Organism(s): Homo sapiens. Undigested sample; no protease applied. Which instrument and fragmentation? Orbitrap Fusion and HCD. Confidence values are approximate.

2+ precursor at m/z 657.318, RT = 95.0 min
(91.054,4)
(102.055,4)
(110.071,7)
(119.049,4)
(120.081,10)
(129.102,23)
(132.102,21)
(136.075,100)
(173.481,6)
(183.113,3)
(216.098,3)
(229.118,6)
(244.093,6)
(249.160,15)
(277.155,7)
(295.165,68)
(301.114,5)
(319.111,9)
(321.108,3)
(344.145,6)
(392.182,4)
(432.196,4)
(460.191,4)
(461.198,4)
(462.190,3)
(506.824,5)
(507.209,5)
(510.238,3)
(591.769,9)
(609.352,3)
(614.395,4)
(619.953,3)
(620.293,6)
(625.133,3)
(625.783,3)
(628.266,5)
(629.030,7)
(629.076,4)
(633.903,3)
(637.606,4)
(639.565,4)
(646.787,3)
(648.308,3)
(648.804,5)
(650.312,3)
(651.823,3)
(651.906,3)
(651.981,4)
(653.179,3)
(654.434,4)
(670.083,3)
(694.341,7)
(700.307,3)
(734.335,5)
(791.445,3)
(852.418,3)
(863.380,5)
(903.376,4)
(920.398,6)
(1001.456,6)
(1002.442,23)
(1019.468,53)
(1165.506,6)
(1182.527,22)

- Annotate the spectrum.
  * 132.10 = y1 +I
* 295.17 = y2 +Y
* 694.34 = y6
* 277.16 = b2 +YL
* 392.18 = b3 +D
* 507.21 = b4 +D
* 620.29 = b5 +L
* 734.34 = b6 +N
* 863.38 = b7 +E
* 920.40 = b8 +G
* 1019.47 = b9 +V
* 1182.53 = b10 +Y
* 903.38 = b8-NH3
* 1001.46 = b9-H2O
* 1002.44 = b9-NH3
* 1165.51 = b10-NH3
* 249.16 = a2
* 648.31 = p-H2O^2
* 648.80 = p-NH3^2
* 216.10 = NE-CO internal
* 229.12 = LD internal
* 244.09 = NE internal
* 301.11 = NEG internal
* 344.15 = LDD internal
* 102.06 = imm(E)
* 136.08 = imm(Y)

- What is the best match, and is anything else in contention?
  1. YLDDLNEGVYI [near certain]

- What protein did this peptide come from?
  WASH complex subunit 5 (WASHC5, Q12768), residues 112 to 122.

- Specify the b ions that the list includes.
  b2, b3, b4, b5, b6, b7, b8, b9 and b10.